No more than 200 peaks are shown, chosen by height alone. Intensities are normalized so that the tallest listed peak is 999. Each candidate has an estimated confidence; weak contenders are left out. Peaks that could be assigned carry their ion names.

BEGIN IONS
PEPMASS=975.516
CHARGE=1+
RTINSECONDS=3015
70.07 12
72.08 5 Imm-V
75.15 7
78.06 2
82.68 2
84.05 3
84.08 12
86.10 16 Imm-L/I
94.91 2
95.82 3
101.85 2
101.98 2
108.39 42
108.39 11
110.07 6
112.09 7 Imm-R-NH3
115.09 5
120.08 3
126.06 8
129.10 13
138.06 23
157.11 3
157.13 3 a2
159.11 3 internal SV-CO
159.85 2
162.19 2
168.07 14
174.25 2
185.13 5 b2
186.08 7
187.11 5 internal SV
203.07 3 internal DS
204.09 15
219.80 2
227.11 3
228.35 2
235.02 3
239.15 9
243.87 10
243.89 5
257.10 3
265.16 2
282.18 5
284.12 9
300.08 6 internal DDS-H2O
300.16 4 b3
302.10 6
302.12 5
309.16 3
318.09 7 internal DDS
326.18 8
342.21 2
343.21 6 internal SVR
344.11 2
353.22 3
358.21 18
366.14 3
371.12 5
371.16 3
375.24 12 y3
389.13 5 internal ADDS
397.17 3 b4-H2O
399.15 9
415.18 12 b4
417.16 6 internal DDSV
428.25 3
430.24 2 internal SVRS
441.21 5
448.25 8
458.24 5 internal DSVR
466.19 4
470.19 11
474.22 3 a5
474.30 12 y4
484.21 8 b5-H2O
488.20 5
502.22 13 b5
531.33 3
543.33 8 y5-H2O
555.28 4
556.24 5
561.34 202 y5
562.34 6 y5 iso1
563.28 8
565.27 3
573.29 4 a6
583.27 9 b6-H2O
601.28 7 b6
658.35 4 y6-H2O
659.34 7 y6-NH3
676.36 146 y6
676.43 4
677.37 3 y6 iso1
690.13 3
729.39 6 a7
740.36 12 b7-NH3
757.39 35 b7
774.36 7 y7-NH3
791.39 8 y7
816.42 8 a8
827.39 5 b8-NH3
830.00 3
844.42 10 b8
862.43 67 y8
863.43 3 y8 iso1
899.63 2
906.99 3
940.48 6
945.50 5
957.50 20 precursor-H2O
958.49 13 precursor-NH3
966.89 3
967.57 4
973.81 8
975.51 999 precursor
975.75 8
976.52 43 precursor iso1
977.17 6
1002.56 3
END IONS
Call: LADDSVRSL - very strong, 99%
Monoisotopic mass: 974.5033 Da
Matched intensity: 80%
Cleavages seen: 8 of 8
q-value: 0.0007
Source protein: Prolyl endopeptidase-like (PREPL, Q4J6C6)
Location: 376-384
Order not shown by the fragments: none

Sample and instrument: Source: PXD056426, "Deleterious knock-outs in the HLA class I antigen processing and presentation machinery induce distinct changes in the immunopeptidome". Sample species: Homo sapiens. Conditions of this sample: strain: HAP1; material: cultured cells; extract: HLA class I immunopeptides (W6/32 immunoprecipitation). The peptides went into the measurement without being digested by a protease. MS instrument: Q Exactive HF | fragmentation: HCD.